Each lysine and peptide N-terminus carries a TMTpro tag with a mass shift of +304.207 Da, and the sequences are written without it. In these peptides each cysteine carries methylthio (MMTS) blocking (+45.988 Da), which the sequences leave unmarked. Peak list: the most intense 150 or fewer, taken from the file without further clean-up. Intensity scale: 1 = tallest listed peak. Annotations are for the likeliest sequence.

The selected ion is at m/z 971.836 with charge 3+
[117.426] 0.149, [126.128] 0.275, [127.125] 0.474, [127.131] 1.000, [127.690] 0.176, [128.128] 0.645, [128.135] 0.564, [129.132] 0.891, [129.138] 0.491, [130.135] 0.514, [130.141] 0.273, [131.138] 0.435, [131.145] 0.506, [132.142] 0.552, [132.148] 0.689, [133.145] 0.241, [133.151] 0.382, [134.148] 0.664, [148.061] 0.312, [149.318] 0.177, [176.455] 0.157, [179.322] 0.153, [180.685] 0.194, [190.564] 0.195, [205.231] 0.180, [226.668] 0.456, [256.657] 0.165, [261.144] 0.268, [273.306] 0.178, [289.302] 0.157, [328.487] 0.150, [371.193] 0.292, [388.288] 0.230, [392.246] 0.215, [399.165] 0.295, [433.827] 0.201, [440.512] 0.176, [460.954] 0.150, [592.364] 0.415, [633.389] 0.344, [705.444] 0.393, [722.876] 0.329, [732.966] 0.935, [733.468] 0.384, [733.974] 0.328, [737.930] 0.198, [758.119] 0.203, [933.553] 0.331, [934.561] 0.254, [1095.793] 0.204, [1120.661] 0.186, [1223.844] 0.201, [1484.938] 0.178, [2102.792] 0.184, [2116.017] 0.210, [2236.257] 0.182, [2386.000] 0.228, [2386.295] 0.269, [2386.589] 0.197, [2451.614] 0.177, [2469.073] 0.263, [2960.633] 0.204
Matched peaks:
148.061 → y1
261.144 → y2
392.246 → b1
592.364 → b3
705.444 → b4
933.553 → b6
732.966 → b8++
371.193 → y3-H2O
399.165 → PWD internal
126.128 → tag reporter
127.125 → tag reporter
127.131 → tag reporter
128.128 → tag reporter
128.135 → tag reporter
129.132 → tag reporter
129.138 → tag reporter
130.135 → tag reporter
130.141 → tag reporter
131.138 → tag reporter
131.145 → tag reporter
132.142 → tag reporter
132.148 → tag reporter
133.145 → tag reporter
133.151 → tag reporter
134.148 → tag reporter
733.468 → b8++ M+1
733.974 → b8++ M+2
934.561 → b6 M+1
Suggested sequence: SSILLDVKPWDDETDMAQLE
Certainty: 90%
Next best: none close
Modified residues: only the fixed ones | Calculated mass: 2912.4974 Da | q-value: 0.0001 | Protein's organism: Homo sapiens | Measured neutral mass: 2912.486 Da | Termini: one end was not made by the enzyme

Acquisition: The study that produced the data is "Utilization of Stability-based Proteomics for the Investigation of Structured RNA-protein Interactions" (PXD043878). Sample species: Homo sapiens. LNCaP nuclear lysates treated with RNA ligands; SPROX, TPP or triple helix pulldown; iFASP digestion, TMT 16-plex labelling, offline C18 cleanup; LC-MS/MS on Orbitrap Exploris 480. Conditions of this sample: strain: LNCaP; material: nuclear lysate. Digested with trypsin. Instrument: Orbitrap Exploris 480; fragmentation: HCD.